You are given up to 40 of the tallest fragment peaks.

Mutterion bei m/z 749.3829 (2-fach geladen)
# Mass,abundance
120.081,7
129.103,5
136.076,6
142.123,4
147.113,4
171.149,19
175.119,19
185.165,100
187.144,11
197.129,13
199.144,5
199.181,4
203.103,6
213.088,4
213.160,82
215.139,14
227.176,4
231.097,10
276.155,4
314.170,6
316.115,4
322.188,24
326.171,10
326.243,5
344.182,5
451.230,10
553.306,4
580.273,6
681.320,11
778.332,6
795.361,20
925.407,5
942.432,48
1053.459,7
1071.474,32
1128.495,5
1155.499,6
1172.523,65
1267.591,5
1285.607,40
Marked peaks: 120.081 F immonium | 175.119 y1 | 185.165 a2 | 187.144 int IT-CO | 197.129 int IT-H2O | 203.103 int TE-CO | 213.088 int TE-H2O | 213.160 b2 | 215.139 int IT | 231.097 int TE | 322.188 y2 | 326.171 int ITE-H2O | 326.243 b3 | 344.182 int ITE | 451.230 y3 | 580.273 y4 | 681.320 y5 | 778.332 y6-NH3 | 795.361 y6 | 925.407 y7-NH3 | 942.432 y7 | 1053.459 y8-H2O | 1071.474 y8 | 1155.499 y9-NH3 | 1172.523 y9 | 1267.591 y10-H2O | 1285.607 y10
Suggested sequence: LVITEFNTEEFR 99%
Theoretical neutral mass: 1496.7511 Da; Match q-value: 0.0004; Observed mass: 1496.751 Da

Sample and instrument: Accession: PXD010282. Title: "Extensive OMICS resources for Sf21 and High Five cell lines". Species in the dataset: Spodoptera frugiperda and Trichoplusia ni. Sample details: strain: Sf21; material: cells; extract: tryptic peptides, high pH reversed-phase prefractionated; method: MaxQuant Andromeda peak list, HCD FTMS. The sample was digested using trypsin. Note that fragments of known charge are reported as if singly charged.